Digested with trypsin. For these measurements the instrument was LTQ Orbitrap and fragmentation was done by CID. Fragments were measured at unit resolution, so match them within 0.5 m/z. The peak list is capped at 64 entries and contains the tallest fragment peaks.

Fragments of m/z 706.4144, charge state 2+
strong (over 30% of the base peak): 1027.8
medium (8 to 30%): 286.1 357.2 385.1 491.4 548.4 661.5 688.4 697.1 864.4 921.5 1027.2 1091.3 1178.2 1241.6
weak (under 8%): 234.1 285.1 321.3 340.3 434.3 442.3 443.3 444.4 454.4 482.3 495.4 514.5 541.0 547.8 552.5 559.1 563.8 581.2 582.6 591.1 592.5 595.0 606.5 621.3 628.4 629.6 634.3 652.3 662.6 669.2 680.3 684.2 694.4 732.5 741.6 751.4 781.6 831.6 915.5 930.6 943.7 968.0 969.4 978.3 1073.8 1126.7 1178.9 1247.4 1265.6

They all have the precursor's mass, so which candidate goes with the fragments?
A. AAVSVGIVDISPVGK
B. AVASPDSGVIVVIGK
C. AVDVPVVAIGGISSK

The peptide is AVDVPVVAIGGISSK (C). How many b and y ions match? 2 for A, 5 for B and 27 for C.

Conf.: 99%
Identified fragments: 286.1 is b3 | 321.3 is y3 | 357.2 is a4 | 385.1 is b4 | 482.3 is b5 | 491.4 is y5 | 514.5 is y11²⁺ | 548.4 is y6 | 563.8 is y12²⁺ | 581.2 is b6 | 661.5 is y7 | 662.6 is y7+i | 680.3 is b7 | 697.1 is precursor-H2O²⁺ | 732.5 is y8 | 751.4 is b8 | 831.6 is y9 | 864.4 is b9 | 921.5 is b10 | 930.6 is y10 | 978.3 is b11 | 1027.8 is y11 | 1091.3 is b12 | 1126.7 is y12 | 1178.9 is b13 | 1241.6 is y13